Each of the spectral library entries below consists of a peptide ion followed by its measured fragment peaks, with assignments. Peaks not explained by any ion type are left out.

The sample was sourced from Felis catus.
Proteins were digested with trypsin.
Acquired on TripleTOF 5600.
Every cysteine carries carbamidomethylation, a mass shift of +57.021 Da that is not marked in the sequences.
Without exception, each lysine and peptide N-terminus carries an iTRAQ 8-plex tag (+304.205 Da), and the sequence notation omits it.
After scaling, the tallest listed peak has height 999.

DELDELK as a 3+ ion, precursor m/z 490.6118
392.239 84 a1
420.241 999 b1
451.313 586 y1
521.275 389 a2
531.267 116 b2-H2O
549.273 679 b2
564.407 235 y2
634.357 84 a3
644.367 64 b3-H2O
662.352 132 b3
693.440 77 y3
777.397 480 b4
906.428 264 b5
Estimated confidence: 95%

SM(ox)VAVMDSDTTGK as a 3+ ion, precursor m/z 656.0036
104.055 114 Imm-M
392.241 381 b1
449.135 67 internal MDSD
451.323 294 y1
505.263 107 y7-H2O²⁺
508.339 999 y2
539.278 829 b2
574.350 227 b3-CH4SO
591.369 123 y3-H2O
609.388 741 y3
638.348 921 b3
692.424 70 y4-H2O
709.396 392 b4
710.424 435 y4
744.454 194 b5-CH4SO
808.436 391 y5-NH3
808.464 397 b5
825.456 224 y5
894.467 74 y6-H2O
939.508 114 b6
1009.518 74 y7-H2O
1027.515 187 y7
1054.534 160 b7
1140.547 114 y8-H2O
1256.584 107 b9
Estimated confidence: 90%
Also possible: SMVAVM(ox)DSDTTGK: 10%

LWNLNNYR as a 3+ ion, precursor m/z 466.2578
136.076 348 Imm-Y
159.092 999 Imm-W
175.120 307 y1
321.156 143 y2-NH3
338.182 93 y2
418.295 679 b1
435.190 84 y3-NH3
452.218 56 y3
549.239 162 y4-NH3
566.272 238 y4
604.380 40 b2
718.406 65 b3
776.359 75 y6-NH3
962.438 65 y7-NH3
Estimated confidence: 99%